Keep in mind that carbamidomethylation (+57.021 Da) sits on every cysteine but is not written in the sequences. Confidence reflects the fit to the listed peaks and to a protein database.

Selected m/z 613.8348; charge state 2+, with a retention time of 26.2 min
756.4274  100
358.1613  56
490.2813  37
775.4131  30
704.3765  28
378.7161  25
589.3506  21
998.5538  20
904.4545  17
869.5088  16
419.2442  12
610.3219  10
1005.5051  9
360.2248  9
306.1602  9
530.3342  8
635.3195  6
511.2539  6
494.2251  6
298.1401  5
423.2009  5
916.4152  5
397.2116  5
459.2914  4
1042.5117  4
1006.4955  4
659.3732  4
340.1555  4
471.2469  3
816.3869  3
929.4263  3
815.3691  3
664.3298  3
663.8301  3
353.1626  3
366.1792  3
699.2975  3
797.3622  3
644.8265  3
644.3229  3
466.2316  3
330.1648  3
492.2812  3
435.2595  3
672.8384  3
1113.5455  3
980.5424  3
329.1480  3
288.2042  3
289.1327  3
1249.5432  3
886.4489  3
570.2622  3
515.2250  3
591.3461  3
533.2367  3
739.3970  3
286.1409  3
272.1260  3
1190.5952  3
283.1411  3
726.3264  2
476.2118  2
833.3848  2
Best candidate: DIELPEAVNVK
Match confidence: almost certain
Mods: none
Backbone bonds with an ion: 7 of 10
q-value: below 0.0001
Protein: Adventurous gliding motility protein AglS (aglS, Q1CX96)
Protein positions: 66-76
Organism: Myxococcus xanthus
Order taken from the database: D1-I2, N9-K11
Fragment ions:
mz,ion
298.1401,int. PEA
330.1648,a3
358.1613,b3
360.2248,y3
378.7161,y7^2+
397.2116,int. PEAV
435.2595,y8^2+
459.2914,y4
471.2469,b4
511.2539,int. PEAVN
530.3342,y5
610.3219,int. PEAVNV
659.3732,y6
739.3970,y7-17
756.4274,y7
869.5088,y8
980.5424,y9-18
998.5538,y9
Another precursor seems to contribute: TSTGFGPGGATEADVALMR/3 at m/z 613.30, with y2 306.1602, y3 419.2442, y4 490.2813, b5 494.2251, y5 589.3506, y6 704.3765, y7 775.4131, b10 833.3848, y8 904.4545, y9 1005.5051, b14 1249.5432

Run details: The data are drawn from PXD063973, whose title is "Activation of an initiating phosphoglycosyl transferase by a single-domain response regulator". The sample was obtained from Myxococcus xanthus DK 1622. Recorded for this sample: strain: DK1622 background; material: cells. Proteolysis was carried out with trypsin. Mass spectrometer Orbitrap Exploris 480, fragmentation HCD.